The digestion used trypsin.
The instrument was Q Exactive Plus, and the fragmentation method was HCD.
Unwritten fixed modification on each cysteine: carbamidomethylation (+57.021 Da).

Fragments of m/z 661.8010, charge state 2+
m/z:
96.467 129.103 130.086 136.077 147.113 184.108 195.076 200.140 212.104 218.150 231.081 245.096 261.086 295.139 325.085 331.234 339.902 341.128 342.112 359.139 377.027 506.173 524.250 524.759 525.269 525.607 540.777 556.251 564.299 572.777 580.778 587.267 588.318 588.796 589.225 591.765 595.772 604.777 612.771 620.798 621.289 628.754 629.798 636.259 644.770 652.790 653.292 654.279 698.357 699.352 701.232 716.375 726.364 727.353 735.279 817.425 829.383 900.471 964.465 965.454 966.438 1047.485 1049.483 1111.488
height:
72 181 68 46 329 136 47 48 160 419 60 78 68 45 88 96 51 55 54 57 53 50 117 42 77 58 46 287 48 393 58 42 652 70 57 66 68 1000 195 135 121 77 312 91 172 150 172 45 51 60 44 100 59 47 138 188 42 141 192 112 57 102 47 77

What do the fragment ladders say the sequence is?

The neutral mass of the precursor (m/z 661.8010, 2+) is 1321.587 Da.

Starting from water plus a proton (19.018), the y series reads from the C-terminus:
y1 147.113: +128.095 = K
y2 218.150: +71.037 = A
y3 331.234: +113.084 = L/I
y5 588.318: +257.084 = possibly C(+57.02) + P, or E + Q (order not shown)
y6 716.375: +128.057 = Q
y7 817.425: +101.050 = T
y8 964.465: +147.040 = M(+15.99)
y9 1111.488: +147.023 = M(+15.99)
Between the last y ion and the whole peptide (MH+): 211.11 = possibly N + P (order not shown)

b series, read from the N-terminus, beginning at a proton (1.007):
b2 212.104: +211.097 = possibly N + P (order not shown)
b3 359.139: +147.035 = M(+15.99)
b4 506.173: +147.034 = M(+15.99)
b6 735.279: +229.106 = possibly Q + T (order not shown)

Reading, N- to C-terminus: <gap 211.097>M[Oxidation]M[Oxidation]TQ<gap 257.084>LAK (unresolved stretches are given as masses). L = Leu or Ile.

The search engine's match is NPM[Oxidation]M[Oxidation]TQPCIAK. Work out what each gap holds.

211.097 = NP (calculated 211.096)
257.084 = PC[Carbamidomethyl] (calculated 257.083)
Total: 1321.583 Da calculated, 1321.587 Da from the precursor.

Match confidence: firm
Assignments: y1 +K (147.113); y2 +A (218.150); y3 +I (331.234); y5 +PC (588.318); y6 +Q (716.375); y7 +T (817.425); y8 +M[Oxidation] (964.465); y9 +M[Oxidation] (1111.488); y9 2+ (556.251); y10 2+ +P (604.777); b2 +NP (212.104); b3 +M[Oxidation] (359.139); b4 +M[Oxidation] (506.173); b6 +TQ (735.279); y1-H2O (129.103); y1-NH3 (130.086); y2-H2O (200.140); y6-NH3 (699.352); y9-CH4SO 2+ (524.250); y10-CH4SO 2+ (572.777); y10-H2O 2+ (595.772); b2-NH3 (195.076); b3-CH4SO (295.139); b3-H2O (341.128); b3-NH3 (342.112); a2 (184.108); precursor-CH4SO 2+ (629.798); precursor-H2O 2+ (652.790); precursor-NH3 2+ (653.292); int PM[Oxidation] (245.096)